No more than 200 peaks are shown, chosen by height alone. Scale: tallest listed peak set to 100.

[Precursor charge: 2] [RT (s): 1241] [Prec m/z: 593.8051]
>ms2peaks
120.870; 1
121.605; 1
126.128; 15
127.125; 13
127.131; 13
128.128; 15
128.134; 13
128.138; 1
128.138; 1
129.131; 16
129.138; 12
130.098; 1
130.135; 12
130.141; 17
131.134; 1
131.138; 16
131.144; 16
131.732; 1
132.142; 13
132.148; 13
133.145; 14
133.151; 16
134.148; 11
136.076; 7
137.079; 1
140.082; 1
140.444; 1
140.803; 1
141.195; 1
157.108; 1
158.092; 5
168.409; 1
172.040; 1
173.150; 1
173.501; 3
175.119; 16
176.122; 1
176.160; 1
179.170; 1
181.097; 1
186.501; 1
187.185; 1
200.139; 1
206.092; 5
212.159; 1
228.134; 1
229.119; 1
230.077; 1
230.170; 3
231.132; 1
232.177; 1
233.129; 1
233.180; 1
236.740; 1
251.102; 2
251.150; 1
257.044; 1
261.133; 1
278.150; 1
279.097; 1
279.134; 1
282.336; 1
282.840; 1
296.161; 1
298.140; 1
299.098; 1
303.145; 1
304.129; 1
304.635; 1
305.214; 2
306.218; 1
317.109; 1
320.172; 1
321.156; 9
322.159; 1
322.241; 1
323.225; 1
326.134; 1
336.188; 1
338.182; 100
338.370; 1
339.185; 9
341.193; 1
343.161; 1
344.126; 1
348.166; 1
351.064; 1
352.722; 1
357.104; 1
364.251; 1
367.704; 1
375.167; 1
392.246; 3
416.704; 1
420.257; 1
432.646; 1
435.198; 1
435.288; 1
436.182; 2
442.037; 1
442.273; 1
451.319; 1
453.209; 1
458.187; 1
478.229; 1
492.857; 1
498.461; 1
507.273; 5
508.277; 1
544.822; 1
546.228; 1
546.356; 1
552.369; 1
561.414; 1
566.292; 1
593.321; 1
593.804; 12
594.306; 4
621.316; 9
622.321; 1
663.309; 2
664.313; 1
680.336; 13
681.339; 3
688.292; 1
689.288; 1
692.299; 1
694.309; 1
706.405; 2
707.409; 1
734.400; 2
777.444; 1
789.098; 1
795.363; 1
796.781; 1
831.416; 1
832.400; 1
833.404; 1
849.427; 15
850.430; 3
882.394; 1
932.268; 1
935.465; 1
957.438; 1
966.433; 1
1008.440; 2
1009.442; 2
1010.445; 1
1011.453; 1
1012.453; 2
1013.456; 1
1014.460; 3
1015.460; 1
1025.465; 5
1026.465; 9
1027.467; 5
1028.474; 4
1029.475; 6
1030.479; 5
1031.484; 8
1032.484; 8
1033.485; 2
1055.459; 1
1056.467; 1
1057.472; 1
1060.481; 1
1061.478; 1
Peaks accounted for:
- y1 +R, 175.119
- y2 +Y, 338.182
- y3 +D, 453.209
- y4 +L, 566.292
- y5 +N, 680.336
- y6 +D, 795.363
- b1 +[TMTpro]-S, 392.246
- b2 +D, 507.273
- b3 +N, 621.316
- b4 +L, 734.400
- b5 +D, 849.427
- y1-H2O, 157.108
- y1-NH3, 158.092
- y2-H2O, 320.172
- y2-NH3, 321.156
- y3-H2O, 435.198
- y3-NH3, 436.182
- y5-NH3, 663.309
- b5-H2O, 831.416
- b5-NH3, 832.400
- a1, 364.251
- a4, 706.405
- precursor++, 593.804
- int(NL-CO), 200.139
- int(NL), 228.134
- int(LD), 229.119
- int(DN), 230.077
- int(DY-CO), 251.102
- int(DY), 279.097
- int(DNL), 343.161
- int(DNLD), 458.187
- imm Y, 136.076
- intact tag, 305.214
- reporter, 126.128
- reporter, 127.125
- reporter, 127.131
- reporter, 128.128
- reporter, 128.134
- reporter, 128.138
- reporter, 128.138
- reporter, 129.131
- reporter, 129.138
- reporter, 130.135
- reporter, 130.141
- reporter, 131.134
- reporter, 131.138
- reporter, 131.144
- reporter, 132.142
- reporter, 132.148
- reporter, 133.145
- reporter, 133.151
- reporter, 134.148
- imm Y iso1, 137.079
- y1 iso1, 176.122
- intact tag iso1, 306.218
- y2-NH3 iso1, 322.159
- y2 iso1, 339.185
- b2 iso1, 508.277
- precursor++ iso1, 594.306
- b3 iso1, 622.321
- y5-NH3 iso1, 664.313
- y5 iso1, 681.339
- a4 iso1, 707.409
- b5-NH3 iso1, 833.404
- b5 iso1, 850.430
First choice: [TMTpro]-SDNLDYR
ID confidence: firm
Mods: a TMTpro tag on the N-terminus; Molecular formula: C44[13C]7H80N12[15N]2O18; Calculated monoisotopic mass: 1185.5951 Da; Precursor mass error: +0.5 ppm; Residues the ladder does not order: none

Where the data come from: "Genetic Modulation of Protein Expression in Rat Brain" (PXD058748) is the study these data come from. The sample comes from Rattus norvegicus. Experimental condition: material: whole brain. Proteins were proteolysed with trypsin. Spectra were acquired by HCD fragmentation; the instrument was Orbitrap Fusion.